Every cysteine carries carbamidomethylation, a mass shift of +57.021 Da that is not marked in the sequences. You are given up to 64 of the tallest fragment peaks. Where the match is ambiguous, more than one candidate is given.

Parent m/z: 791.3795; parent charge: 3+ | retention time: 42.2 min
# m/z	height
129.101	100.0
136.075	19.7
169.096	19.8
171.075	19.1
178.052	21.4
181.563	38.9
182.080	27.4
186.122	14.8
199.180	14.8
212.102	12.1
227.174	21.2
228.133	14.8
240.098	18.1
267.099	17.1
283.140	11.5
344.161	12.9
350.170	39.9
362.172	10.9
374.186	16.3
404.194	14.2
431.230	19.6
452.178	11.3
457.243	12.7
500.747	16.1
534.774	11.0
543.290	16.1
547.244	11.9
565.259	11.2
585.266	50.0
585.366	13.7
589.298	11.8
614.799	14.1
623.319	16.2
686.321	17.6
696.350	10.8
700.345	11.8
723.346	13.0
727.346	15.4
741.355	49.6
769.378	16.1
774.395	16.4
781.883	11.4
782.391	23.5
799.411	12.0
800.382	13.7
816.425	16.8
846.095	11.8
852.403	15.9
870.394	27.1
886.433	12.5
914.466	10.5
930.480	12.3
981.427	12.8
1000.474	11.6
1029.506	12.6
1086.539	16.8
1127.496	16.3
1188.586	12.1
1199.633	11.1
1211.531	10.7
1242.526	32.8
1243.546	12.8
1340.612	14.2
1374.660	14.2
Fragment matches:
m/z 182.080: y1 +Y
m/z 585.266: y5
m/z 741.355: y7 +GV
m/z 870.394: y8 +E
m/z 1127.496: y10 +EQ
m/z 1242.526: y11 +D
m/z 374.186: b3 +KMN
m/z 589.298: b5 +KS
m/z 816.425: b7 +NL
m/z 930.480: b8 +N
m/z 623.319: b11^2 +SLD
m/z 1374.660: b12 +E
m/z 723.346: y7-18
m/z 362.172: y7-18^2
m/z 981.427: y9-17
m/z 686.321: b6-17
m/z 799.411: b7-17
m/z 1000.474: b9-17
m/z 500.747: b9-17^2
m/z 614.799: b11-17^2
m/z 404.194: KSGM internal
m/z 136.075: Y immonium
Match: KMNKSNLNSLDEQEGVKSGMY - 0.99
Modifications: none; Theoretical neutral mass: 2371.1148 Da; Bond coverage: 11 of 20; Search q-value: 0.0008; Protein's organism: Homo sapiens

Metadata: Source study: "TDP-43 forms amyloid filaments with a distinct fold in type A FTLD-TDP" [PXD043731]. The sample comes from Homo sapiens. Digestion protease: chymotrypsin. The instrument was Orbitrap Eclipse, and the fragmentation method was HCD.